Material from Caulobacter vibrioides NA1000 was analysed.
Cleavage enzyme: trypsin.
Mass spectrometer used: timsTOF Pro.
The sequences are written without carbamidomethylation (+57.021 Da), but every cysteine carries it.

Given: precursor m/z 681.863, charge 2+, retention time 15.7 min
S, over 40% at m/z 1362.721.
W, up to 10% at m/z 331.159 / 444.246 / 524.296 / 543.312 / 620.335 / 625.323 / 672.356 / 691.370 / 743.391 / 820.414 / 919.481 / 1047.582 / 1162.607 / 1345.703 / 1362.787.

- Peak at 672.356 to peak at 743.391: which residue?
  Measured gap 71.035 versus residue mass 71.037: a match to alanine (A).

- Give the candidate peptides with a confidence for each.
  ISDKVEASVTASR
ID confidence: near certain

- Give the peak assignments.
  p+: 1362.721
y8+: 820.414
b5+: 543.312
y9+: 919.481
y11+: 1162.607
y7+: 691.370
y10+: 1047.582
y6+: 620.335
y10++: 524.296
b6+: 672.356
y12++: 625.323
b4+: 444.246
b7+: 743.391
int SDK: 331.159

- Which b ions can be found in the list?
  b4, b5, b6 and b7.

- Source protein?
  Ferrichrome-iron receptor (CCNA_01856, A0A0H3C999), residues 336 to 348.

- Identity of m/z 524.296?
  Assignment for m/z 524.296: y10++, i.e. the last 10 residues (KVEASVTASR), charge 2+.